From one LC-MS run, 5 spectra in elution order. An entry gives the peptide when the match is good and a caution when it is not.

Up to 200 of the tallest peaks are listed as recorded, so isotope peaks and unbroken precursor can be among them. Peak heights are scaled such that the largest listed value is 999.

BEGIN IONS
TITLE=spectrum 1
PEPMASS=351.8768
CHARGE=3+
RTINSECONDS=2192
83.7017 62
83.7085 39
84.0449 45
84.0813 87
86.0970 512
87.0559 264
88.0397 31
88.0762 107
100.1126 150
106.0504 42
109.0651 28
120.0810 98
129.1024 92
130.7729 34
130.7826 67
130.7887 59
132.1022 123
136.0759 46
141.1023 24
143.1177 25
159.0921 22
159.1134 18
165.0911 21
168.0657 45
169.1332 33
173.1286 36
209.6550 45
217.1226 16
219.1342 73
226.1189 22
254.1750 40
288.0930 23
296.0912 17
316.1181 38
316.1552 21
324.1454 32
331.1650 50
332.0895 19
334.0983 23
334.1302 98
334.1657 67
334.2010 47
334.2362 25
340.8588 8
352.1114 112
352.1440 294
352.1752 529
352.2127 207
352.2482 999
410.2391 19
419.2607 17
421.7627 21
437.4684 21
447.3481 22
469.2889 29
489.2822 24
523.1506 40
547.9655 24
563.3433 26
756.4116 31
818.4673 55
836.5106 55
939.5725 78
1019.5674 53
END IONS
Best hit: not identified

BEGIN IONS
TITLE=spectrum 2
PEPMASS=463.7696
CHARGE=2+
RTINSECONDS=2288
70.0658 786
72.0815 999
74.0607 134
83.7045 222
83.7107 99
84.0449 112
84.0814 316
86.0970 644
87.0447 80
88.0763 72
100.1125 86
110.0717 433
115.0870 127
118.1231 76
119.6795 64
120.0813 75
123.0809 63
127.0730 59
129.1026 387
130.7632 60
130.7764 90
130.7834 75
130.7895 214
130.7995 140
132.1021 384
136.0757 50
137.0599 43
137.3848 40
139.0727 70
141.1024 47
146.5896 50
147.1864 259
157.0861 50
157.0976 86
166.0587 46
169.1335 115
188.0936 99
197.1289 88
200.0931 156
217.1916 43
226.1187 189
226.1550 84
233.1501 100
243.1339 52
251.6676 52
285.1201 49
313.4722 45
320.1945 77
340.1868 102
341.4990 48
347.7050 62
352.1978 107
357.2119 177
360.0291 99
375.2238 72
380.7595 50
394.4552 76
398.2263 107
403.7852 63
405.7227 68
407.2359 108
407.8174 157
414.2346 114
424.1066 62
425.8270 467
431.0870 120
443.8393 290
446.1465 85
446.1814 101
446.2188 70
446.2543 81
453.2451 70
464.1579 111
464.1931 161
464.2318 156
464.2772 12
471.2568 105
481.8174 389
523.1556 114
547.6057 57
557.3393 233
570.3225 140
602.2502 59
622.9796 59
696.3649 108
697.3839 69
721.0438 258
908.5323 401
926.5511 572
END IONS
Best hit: GVLSNVAGPL
Posterior probability: 50%
Fragment annotation: 72.0815 = imm. V, 70.0658 = imm. P, 86.0970 = imm. L/I, 129.1026 = a(2)+, 132.1021 = y(1)+, 226.1187 = int AGP, 357.2119 = b(4)+, 570.3225 = b(6)+, 414.2346 = int VLSN, 471.2568 = b(5)+, 157.0976 = b(2)+, 453.2451 = b(5)-H2O+

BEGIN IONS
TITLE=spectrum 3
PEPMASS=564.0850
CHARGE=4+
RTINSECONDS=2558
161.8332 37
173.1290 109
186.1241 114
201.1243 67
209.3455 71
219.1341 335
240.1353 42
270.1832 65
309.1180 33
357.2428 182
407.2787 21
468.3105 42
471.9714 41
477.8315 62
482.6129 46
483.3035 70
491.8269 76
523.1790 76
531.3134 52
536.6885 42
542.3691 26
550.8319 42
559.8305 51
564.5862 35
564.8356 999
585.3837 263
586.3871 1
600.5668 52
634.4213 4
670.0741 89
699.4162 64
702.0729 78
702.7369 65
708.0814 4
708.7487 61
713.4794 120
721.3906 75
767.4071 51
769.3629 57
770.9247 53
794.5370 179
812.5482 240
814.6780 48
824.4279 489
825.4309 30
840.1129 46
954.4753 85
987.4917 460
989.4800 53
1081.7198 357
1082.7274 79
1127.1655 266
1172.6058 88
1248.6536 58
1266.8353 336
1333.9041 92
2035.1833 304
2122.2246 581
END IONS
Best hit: AKRTKKVGIVGKYGTRYGASL
Posterior probability: 98%
Modified residues: none
Monoisotopic mass: 2252.3117 Da
Precursor mass error: -0.4 ppm
Taxon: Homo sapiens
Fragment annotation: 2122.2246 = b(20)+, 824.4279 = y(8)+, 987.4917 = y(9)+, 1081.7198 = b(10)+, 1266.8353 = b(12)+, 219.1341 = y(2)+, 2035.1833 = b(19)+, 1127.1655 = precursor++, 585.3837 = b(5)+, 812.5482 = b(7)+, 357.2428 = b(6)++, 794.5370 = b(7)-H2O+, 713.4794 = b(6)+, 186.1241 = int GK, 1172.6058 = y(11)+, 1082.7274 = b(10)+ isotope, 491.8269 = b(9)++, 721.3906 = y(14)++, 201.1243 = y(2)-H2O+, 270.1832 = int VGI, 770.9247 = y(15)++, 559.8305 = precursor-NH3++++, 767.4071 = y(7)+, 825.4309 = y(8)+ isotope, 708.0814 = b(20)+++, 586.3871 = b(5)+ isotope

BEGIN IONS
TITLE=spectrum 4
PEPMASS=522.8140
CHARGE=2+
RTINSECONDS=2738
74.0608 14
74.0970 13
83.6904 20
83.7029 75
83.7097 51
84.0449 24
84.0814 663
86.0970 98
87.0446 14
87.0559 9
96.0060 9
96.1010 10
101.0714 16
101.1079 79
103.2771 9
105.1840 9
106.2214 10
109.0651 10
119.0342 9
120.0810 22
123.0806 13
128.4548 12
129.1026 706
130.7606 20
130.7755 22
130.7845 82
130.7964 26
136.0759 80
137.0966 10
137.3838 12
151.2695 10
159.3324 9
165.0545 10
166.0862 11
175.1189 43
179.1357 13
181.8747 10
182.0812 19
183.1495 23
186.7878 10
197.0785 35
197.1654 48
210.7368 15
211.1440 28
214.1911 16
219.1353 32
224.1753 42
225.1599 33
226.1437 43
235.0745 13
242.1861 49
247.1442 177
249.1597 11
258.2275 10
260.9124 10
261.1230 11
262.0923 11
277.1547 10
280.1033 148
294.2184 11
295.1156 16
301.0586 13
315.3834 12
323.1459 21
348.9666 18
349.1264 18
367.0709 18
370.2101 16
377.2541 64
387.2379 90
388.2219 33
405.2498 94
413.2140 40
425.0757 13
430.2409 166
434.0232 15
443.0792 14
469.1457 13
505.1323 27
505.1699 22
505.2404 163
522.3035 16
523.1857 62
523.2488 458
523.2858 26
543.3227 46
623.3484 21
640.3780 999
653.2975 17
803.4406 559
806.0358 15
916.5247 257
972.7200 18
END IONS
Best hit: KLYPLPSAR
Posterior probability: 98%
Modified residues: none
Monoisotopic mass: 1043.6128 Da
Precursor mass error: +0.7 ppm
Taxon: Homo sapiens
Fragment annotation: 640.3780 = y(6)+, 84.0814 = imm. K-NH3, 803.4406 = y(7)+, 916.5247 = y(8)+, 430.2409 = y(4)+, 86.0970 = imm. L/I, 405.2498 = b(3)+, 387.2379 = b(3)-H2O+, 136.0759 = imm. Y, 101.1079 = a(1)+, 377.2541 = a(3)+, 242.1861 = b(2)+, 543.3227 = y(5)+, 175.1189 = y(1)+, 224.1753 = b(2)-H2O+, 413.2140 = y(4)-NH3+, 388.2219 = b(3)-NH3+, 225.1599 = b(2)-NH3+, 211.1440 = int PL, 183.1495 = int PL-CO, 623.3484 = y(6)-NH3+, 214.1911 = a(2)+, 249.1597 = int LY-CO, 261.1230 = int YP, 277.1547 = int LY

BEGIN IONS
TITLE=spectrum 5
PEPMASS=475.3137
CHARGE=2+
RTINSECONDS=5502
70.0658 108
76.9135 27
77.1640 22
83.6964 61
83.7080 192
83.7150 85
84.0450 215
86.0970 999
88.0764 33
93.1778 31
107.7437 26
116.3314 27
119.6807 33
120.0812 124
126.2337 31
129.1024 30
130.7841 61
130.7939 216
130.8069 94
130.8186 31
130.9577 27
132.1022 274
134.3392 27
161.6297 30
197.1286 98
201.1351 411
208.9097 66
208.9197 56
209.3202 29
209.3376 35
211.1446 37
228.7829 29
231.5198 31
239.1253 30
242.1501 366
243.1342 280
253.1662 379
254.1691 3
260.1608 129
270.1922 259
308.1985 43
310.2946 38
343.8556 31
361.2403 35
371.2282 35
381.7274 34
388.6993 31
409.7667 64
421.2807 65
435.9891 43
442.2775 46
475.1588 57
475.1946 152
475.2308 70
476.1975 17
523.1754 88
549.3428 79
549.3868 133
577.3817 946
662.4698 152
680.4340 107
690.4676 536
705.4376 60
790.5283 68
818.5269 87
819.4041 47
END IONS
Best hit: LRPPLLQL
Posterior probability: 70%
Fragment annotation: 86.0970 = imm. L/I, 577.3817 = b(5)+, 690.4676 = b(6)+, 253.1662 = b(2)-NH3+, 242.1501 = y(2)-H2O+, 243.1342 = y(2)-NH3+, 132.1022 = y(1)+, 270.1922 = b(2)+, 84.0450 = imm. Q-NH3, 662.4698 = a(6)+, 549.3868 = a(5)+, 260.1608 = y(2)+, 70.0658 = imm. P, 680.4340 = y(6)+, 818.5269 = b(7)+, 549.3428 = int PPLLQ, 790.5283 = a(7)+, 421.2807 = int PPLL, 409.7667 = b(7)++, 308.1985 = int PPL, 211.1446 = int PL, 254.1691 = b(2)-NH3+ isotope

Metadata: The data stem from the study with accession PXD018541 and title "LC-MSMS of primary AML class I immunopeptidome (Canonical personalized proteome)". Species: Homo sapiens. The study sought tumor-specific antigens for an anti-leukemia vaccine by deep profiling of MHC class I-presented peptides from primary acute myeloid leukemia samples of 19 patients. Immunopeptidomes were searched against personalized canonical proteomes derived from each patient's RNA sequencing. One patient sample was expanded as a xenograft tumor in immunodeficient mice. Recorded for this sample: material: leukemic blasts; clinical group: acute myeloid leukemia; extract: MHC class I peptides. Protease digestion: not performed. Spectra were acquired on Q Exactive HF.